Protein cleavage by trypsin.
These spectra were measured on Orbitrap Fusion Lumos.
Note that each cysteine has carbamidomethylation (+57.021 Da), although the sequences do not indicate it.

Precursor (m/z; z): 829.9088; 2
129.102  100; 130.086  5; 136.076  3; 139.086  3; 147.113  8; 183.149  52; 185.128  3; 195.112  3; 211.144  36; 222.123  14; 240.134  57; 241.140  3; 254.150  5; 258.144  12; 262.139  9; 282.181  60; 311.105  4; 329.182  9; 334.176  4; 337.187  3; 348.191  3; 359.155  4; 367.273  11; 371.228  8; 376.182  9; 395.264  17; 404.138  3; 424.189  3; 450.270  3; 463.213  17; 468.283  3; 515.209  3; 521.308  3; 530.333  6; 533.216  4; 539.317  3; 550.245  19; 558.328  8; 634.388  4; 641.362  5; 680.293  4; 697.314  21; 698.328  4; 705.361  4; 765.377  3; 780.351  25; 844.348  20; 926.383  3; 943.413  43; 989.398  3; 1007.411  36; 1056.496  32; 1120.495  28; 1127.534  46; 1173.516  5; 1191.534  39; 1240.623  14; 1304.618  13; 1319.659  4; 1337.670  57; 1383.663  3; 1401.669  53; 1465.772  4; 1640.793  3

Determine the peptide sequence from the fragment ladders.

Precursor (2+) at m/z 829.9088: neutral mass 1657.803 Da.

Series: y; read from: C-terminus; start: water plus a proton (19.018):
y1 147.113: +128.095 = K
y2 262.139: +115.026 = D
y3 376.182: +114.043 = N
y4 463.213: +87.031 = S
y5 550.245: +87.032 = S
y6 697.314: +147.069 = F
y7 844.348: +147.034 = M(+15.99)
y8 1007.411: +163.063 = Y
y9 1120.495: +113.084 = L/I
y10 1191.534: +71.039 = A
y11 1304.618: +113.084 = L/I
y12 1401.669: +97.051 = P
What remains between the final y ion and the whole peptide (MH+)? 257.14 = maybe E + K, or R + T; order not shown

b-ion ladder, read starting at the N-terminus, from a single proton (1.007):
b2 258.144: +257.137 = maybe E + K, or R + T; order not shown
b4 468.283: +210.139 = maybe L/I + P; order not shown
b5 539.317: +71.034 = A

These steps get as far as {257.137}PLALYM[+15.9949]FSSNDK, leaving the gaps open. L = Leu or Ile.

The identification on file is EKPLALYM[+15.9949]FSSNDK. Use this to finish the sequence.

The gap of 257.137 is EK, calculated 257.138.
Its calculated mass is 1657.802 Da, and the precursor gives 1657.803.

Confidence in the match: firm, 99%
Interpreted peaks:
147.113  y1
262.139  y2
376.182  y3
463.213  y4
550.245  y5
697.314  y6
844.348  y7
1007.411  y8
1120.495  y9
1191.534  y10
1304.618  y11
1401.669  y12
258.144  b2
468.283  b4
539.317  b5
129.102  y1-H2O
130.086  y1-NH3
359.155  y3-NH3
533.216  y5-NH3
680.293  y6-NH3
780.351  y7-CH4SO
943.413  y8-CH4SO
989.398  y8-H2O
1056.496  y9-CH4SO
1127.534  y10-CH4SO
1173.516  y10-H2O
1240.623  y11-CH4SO
1337.670  y12-CH4SO
1383.663  y12-H2O
1465.772  y13-CH4SO
240.134  b2-H2O
337.187  b3-H2O
450.270  b4-H2O
521.308  b5-H2O
634.388  b6-H2O
282.181  PLA internal
348.191  ALY internal
395.264  PLAL internal
404.138  SSND internal
424.189  LYM[+15.9949] internal
558.328  PLALY internal
705.361  PLALYM[+15.9949] internal
136.076  Y immonium